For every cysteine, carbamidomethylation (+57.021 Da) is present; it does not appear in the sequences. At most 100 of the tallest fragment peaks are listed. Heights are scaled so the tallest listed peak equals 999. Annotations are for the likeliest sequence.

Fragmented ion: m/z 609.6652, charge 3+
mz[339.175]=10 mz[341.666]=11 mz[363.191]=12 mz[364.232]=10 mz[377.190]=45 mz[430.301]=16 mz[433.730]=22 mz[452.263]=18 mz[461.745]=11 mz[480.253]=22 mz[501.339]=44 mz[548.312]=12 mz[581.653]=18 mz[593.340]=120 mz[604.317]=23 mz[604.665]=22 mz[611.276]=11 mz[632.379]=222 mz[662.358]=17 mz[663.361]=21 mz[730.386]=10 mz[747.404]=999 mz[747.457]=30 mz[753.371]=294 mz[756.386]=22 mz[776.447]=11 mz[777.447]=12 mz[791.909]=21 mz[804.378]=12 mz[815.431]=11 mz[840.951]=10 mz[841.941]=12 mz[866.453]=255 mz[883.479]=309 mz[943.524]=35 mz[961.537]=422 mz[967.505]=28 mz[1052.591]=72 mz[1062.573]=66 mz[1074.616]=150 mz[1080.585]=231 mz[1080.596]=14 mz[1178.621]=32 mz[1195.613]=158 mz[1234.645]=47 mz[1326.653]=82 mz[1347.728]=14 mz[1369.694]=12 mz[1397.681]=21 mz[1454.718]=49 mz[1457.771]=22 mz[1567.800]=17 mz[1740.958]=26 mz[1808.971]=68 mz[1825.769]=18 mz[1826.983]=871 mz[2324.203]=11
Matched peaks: 430.301 -> y4, 501.339 -> y5 +A, 632.379 -> y6 +M, 747.404 -> y7 +D, 961.537 -> y8 +K[hydroxyisobutyryl], 1074.616 -> y9 +I, 1234.645 -> y10 +C, 1347.728 -> y11 +L, 480.253 -> b5, 593.340 -> b6 +L, 753.371 -> b7 +C, 377.190 -> b7^2, 866.453 -> b8 +I, 433.730 -> b8^2, 1080.585 -> b9 +K[hydroxyisobutyryl], 1195.613 -> b10 +D, 1326.653 -> b11 +M, 1397.681 -> b12 +A, 1454.718 -> b13 +G, 1567.800 -> b14 +L, 840.951 -> b15^2 +L, 730.386 -> y7-17, 943.524 -> y8-18, 1062.573 -> b9-18, 452.263 -> a5, 1052.591 -> a9, 1369.694 -> a12, 1826.983 -> precursor, 364.232 -> internal HIL
Candidates:
1. AGTHILCIK[hydroxyisobutyryl]DMAGLLK	highly likely, 90%
Mods: hydroxyisobutyrylation on K9 | Elemental formula: C80H139N21O23S2 | Calculated monoisotopic mass: 1825.9794 Da | Mass error: -3.1 ppm | Cleavages seen: 11 of 15 | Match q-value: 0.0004 | Order not fixed by the main ion series: A1-I5

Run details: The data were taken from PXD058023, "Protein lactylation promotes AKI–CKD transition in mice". Source species: Mus musculus. Proteolytic enzyme: trypsin. Instrument for these spectra: timsTOF Pro. Fragments with a clear isotope pattern were recalculated as singly charged ions.